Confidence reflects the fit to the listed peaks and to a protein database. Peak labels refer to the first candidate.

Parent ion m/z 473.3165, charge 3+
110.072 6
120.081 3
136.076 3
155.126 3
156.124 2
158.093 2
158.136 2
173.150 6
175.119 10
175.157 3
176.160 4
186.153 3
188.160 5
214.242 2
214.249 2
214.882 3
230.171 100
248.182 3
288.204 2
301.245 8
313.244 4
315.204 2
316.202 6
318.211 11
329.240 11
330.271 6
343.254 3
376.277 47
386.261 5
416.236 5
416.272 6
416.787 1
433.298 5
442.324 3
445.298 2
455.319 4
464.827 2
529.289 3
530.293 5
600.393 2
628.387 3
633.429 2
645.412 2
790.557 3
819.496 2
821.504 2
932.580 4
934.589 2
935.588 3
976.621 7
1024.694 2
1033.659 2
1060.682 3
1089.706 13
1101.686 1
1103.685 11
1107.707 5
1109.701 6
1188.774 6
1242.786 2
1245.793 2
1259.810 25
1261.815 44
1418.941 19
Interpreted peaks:
mz,ion
376.28,y1 +K[TMT6plex]
433.30,y2 +G
790.56,y3 +K[TMT6plex]
976.62,y5 +GE
1089.71,y6 +L
329.24,b1 +[TMT6plex]-V
442.32,b2 +L
628.39,b4 +GE
416.27,y2-NH3
301.25,a1
600.39,a4
230.17,tag ion
Interpretation: [TMT6plex]-VLGEK[TMT6plex]GK[TMT6plex] [0.95]
Modifications: a TMT 6/10/11-plex tag on the N-terminus, a TMT 6/10/11-plex tag on K5 and a TMT 6/10/11-plex tag on K7 | Theoretical neutral mass: 1416.9273 Da | Precursor mass error: +0.3 ppm | Share of listed intensity explained: 44% | Bonds covered: 5 of 6 | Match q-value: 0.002 | Taxon: Homo sapiens | Observed mass: 1416.928 Da | Residues whose order the peaks leave open: G3-E4

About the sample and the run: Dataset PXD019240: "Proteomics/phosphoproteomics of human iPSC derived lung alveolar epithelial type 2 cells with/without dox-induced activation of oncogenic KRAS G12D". Material from Homo sapiens was analysed. Sample conditions: strain: iPSC line with NKX2-1 GFP and SFTPC tdTomato reporters; material: iPSC-derived alveolar epithelial type 2 cells; genotype: doxycycline-inducible KRAS G12D in AAVS1; extract: whole proteome; tmt mix: doxycycline vs vehicle. Proteolysis: trypsin. Note that the instrument was Q Exactive HF-X. Where isotope peaks gave a fragment's charge, it was converted to its singly charged m/z.